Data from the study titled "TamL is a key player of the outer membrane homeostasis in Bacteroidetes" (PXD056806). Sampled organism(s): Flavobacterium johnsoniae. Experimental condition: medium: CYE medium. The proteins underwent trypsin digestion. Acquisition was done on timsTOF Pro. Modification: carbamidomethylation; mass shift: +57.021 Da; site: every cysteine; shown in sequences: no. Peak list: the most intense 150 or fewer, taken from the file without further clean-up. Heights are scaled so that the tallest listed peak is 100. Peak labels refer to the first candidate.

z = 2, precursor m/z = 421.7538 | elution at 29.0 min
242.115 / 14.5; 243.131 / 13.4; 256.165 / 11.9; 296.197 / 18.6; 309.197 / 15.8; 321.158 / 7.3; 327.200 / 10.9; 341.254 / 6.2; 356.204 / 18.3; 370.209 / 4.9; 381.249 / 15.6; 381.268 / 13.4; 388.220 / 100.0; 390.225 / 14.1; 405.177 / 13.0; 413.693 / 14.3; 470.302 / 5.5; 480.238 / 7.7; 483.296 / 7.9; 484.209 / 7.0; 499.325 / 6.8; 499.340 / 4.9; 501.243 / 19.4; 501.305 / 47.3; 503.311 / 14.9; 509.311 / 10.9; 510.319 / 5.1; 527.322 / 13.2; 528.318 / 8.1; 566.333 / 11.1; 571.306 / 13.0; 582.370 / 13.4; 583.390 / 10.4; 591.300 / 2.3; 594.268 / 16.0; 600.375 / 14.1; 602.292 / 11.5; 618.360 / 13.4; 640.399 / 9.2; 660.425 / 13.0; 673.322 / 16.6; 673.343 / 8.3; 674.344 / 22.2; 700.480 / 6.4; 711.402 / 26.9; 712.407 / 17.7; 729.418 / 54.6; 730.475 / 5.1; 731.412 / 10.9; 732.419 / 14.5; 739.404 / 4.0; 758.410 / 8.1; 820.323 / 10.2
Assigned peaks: 388.220 y4, 501.305 y5 +I, 600.375 y6 +V, 729.418 y7 +E, 243.131 b2 +IE, 583.390 b5 +VIK, 640.399 b6 +G, 242.115 y3-18, 370.209 y4-18, 483.296 y5-18, 582.370 y6-18, 711.402 y7-18, 356.204 y7-18^2, 341.254 internal VIK, 470.302 internal EVIK, 712.407 y7-18 isotope
Ranking:
  IEVIKGPS (prob. 98%)
Modifications: none
Calculated mass: 841.4909 Da
Precursor mass error: +2.5 ppm
Matched intensity: 46%
Cleavages seen: 6 of 7
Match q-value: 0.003
Measured neutral mass: 841.493 Da
Cleavage: one end was not made by the enzyme